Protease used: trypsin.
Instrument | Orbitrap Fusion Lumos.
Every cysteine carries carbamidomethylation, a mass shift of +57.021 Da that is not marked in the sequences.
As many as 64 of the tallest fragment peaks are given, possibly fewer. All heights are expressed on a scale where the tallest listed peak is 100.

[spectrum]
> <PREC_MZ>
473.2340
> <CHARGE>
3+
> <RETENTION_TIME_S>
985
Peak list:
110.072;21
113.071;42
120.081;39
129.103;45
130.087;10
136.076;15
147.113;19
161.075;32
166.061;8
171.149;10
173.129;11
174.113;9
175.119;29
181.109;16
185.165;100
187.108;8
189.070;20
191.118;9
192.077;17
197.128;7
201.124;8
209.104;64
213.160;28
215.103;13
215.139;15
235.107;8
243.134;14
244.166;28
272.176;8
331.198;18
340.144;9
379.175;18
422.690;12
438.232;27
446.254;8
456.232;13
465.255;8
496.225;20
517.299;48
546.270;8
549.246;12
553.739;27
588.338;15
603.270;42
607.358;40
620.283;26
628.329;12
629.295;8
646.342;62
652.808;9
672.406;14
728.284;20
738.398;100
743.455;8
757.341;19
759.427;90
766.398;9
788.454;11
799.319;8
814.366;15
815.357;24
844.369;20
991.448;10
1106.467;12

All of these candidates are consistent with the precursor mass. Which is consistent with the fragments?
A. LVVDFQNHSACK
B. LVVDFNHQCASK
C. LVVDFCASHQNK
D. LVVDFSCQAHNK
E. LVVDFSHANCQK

E.

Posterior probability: 0.99
Interpreted peaks:
* 110.072 = imm(H)
* 120.081 = imm(F)
* 129.103 = y1-H2O
* 130.087 = y1-NH3
* 147.113 = y1
* 185.165 = a2
* 213.160 = b2
* 379.175 = y6^2
* 422.690 = y7^2
* 496.225 = y8^2
* 549.246 = y4
* 553.739 = y9^2
* 603.270 = y10^2
* 620.283 = y5
* 652.808 = y11^2
* 757.341 = y6
* 844.369 = y7
* 991.448 = y8
* 1106.467 = y9